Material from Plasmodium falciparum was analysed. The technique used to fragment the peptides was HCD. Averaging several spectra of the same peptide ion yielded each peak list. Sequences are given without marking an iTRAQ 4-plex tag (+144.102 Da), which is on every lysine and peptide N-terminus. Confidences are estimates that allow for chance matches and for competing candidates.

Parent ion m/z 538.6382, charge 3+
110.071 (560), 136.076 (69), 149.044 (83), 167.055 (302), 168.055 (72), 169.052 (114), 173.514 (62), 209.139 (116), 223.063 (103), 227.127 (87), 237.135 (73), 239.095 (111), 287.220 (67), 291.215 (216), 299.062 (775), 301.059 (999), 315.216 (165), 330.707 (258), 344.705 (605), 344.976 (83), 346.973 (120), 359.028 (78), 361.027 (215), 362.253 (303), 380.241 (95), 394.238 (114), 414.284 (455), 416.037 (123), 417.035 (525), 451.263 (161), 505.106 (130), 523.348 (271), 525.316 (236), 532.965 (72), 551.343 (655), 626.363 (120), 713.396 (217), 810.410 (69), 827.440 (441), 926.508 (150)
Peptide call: GIVHHVNSTYAK - near certain
PTMs: only the fixed ones | Theoretical neutral mass: 1612.8929 Da | Share of listed intensity explained: 54% | Backbone bonds with an ion: 10 of 11 | Residues whose order the peaks leave open: G1-I2
What each peak is: 110.071 = imm(H); 136.076 = imm(Y); 209.139 = int. VH-CO; 237.135 = int. VH; 287.220 = a2; 291.215 = y1; 315.216 = b2; 344.705 = b5++; 362.253 = y2; 394.238 = b6++; 414.284 = b3; 451.263 = b7++; 523.348 = a4; 525.316 = y3; 532.965 = precursor-NH3+++; 551.343 = b4; 626.363 = y4; 713.396 = y5; 810.410 = y6-NH3; 827.440 = y6; 926.508 = y7